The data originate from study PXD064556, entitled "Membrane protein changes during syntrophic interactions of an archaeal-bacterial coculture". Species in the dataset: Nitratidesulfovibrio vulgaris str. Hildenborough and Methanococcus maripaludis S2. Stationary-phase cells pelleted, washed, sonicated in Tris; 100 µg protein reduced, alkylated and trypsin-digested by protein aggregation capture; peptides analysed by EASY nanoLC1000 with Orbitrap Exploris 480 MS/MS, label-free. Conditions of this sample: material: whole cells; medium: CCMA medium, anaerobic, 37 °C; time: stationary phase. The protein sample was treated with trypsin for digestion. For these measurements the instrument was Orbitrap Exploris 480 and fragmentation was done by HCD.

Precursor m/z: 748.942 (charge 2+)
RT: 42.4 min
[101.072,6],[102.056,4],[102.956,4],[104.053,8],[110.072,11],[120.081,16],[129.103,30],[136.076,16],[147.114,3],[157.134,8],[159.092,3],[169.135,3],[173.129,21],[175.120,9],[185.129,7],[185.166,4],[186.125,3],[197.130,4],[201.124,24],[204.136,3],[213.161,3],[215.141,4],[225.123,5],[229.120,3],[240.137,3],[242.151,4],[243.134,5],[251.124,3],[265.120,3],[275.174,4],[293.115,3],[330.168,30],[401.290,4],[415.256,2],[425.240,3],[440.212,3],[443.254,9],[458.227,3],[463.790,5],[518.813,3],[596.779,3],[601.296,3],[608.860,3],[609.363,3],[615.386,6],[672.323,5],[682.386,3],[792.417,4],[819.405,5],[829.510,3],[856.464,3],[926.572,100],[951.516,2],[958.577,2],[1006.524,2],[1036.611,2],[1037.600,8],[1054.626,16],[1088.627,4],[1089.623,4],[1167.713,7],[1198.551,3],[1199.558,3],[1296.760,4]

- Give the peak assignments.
  101.072 -> imm. Q | 102.056 -> imm. E | 173.129 -> a2 | 175.120 -> y1 | 185.166 -> IV-28 internal | 197.130 -> TI-18 internal | 201.124 -> b2 | 213.161 -> IV internal | 215.141 -> TI internal | 225.123 -> LE-18 internal | 229.120 -> DL internal | 242.151 -> LQ internal | 243.134 -> LE internal | 330.168 -> b3 | 401.290 -> y3 | 415.256 -> a4 | 425.240 -> b4-18 | 443.254 -> b4 | 463.790 -> y8^2 | 518.813 -> y9-18^2 | 615.386 -> y5 | 926.572 -> y8 | 1036.611 -> y9-18 | 1037.600 -> y9-17 | 1054.626 -> y9 | 1167.713 -> y10 | 1296.760 -> y11

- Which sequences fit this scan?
  SLELQPTIVDLIR, confident, 99%

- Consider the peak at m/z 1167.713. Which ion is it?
  m/z 1167.713 is due to y10, that is, the last 10 residues (LQPTIVDLIR), charge 1+.

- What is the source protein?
  Glutamyl-tRNA reductase (hemA, Q72C23, Nitratidesulfovibrio vulgaris), residues 338 to 350.

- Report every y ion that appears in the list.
  y1, y3, y5, y8, y9, y10 and y11.

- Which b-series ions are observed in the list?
  b2, b3 and b4.